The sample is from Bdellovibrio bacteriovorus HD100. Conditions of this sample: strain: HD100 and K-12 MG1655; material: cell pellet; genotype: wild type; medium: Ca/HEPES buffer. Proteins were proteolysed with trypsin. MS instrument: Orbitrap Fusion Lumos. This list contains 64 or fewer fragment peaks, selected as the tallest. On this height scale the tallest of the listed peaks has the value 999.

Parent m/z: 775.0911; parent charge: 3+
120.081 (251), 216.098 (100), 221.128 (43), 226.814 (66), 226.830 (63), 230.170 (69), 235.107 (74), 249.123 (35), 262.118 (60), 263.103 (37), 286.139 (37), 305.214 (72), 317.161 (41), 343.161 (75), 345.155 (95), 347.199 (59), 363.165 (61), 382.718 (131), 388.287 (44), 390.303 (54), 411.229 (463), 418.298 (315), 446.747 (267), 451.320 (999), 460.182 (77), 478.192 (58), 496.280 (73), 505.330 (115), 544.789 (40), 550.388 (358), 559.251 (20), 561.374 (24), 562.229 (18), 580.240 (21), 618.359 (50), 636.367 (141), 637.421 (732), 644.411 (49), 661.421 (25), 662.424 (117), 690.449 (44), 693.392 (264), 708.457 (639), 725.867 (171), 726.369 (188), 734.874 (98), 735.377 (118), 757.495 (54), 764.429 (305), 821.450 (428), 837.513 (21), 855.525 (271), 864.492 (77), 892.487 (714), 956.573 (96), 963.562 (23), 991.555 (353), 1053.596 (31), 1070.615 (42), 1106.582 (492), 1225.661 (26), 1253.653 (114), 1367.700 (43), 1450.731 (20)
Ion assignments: imm(F) at 120.08, internal NT at 216.10, internal TF-CO at 221.13, internal DF-CO at 235.11, internal TF at 249.12, internal FN at 262.12, internal DF at 263.10, internal AVD at 286.14, intact tag at 305.21, internal GAVD at 343.16, internal FNT-H2O at 345.16, internal FNT at 363.17, a1 at 390.30, b1 at 418.30, y1 at 451.32, internal DFNT at 478.19, b2 at 505.33, y2 at 550.39, b3-H2O at 618.36, b3 at 636.37, y3 at 637.42, y4-H2O at 690.45, b4 at 693.39, y4 at 708.46, b5 at 764.43, b6 at 821.45, y5-H2O at 837.51, y5 at 855.53, a7 at 864.49, b7 at 892.49, y6 at 956.57, a8 at 963.56, b8 at 991.56, y7-NH3 at 1053.60, y7 at 1070.62, b9 at 1106.58, a10 at 1225.66, b10 at 1253.65, b11 at 1367.70, b12-H2O at 1450.73
Likeliest peptide: (tmtpro)-ISMGAGAVDFNTFASVK(tmtpro), very high, 99%
PTMs: a TMTpro tag on the N-terminus and a TMTpro tag on K17
Molecular formula: C92[13C]14H169N21[15N]4O30S
Theoretical neutral mass: 2322.2539 Da
Precursor error: -1.0 ppm
Intensity explained: 77%
Organism: Bdellovibrio bacteriovorus